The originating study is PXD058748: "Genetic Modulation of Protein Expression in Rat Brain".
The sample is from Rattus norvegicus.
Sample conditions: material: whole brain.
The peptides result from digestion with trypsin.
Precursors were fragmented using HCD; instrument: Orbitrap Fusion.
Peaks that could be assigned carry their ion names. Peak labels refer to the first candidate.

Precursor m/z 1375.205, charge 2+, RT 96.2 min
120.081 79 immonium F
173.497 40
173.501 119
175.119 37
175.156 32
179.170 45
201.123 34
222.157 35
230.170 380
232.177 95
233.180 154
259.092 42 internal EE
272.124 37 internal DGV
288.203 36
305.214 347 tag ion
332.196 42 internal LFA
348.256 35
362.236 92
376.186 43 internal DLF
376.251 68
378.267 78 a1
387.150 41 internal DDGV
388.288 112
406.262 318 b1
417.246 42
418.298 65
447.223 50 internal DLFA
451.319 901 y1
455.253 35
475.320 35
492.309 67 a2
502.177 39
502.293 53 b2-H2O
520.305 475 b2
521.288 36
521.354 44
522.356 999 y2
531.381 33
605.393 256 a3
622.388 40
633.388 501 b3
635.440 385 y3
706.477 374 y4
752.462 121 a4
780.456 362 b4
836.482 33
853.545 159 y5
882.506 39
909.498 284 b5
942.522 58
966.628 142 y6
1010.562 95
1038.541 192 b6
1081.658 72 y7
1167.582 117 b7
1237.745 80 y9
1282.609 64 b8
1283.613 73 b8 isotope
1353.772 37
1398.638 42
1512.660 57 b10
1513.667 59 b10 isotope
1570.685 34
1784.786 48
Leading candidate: (tmtpro)-TNLFEEEDDDGVDLFAIAK(tmtpro), 99%
PTMs: a TMTpro tag on the N-terminus and a TMTpro tag on K19; Explained intensity: 77%; Precursor neutral mass: 2748.395 Da; Residues the ladder does not order: G11-V12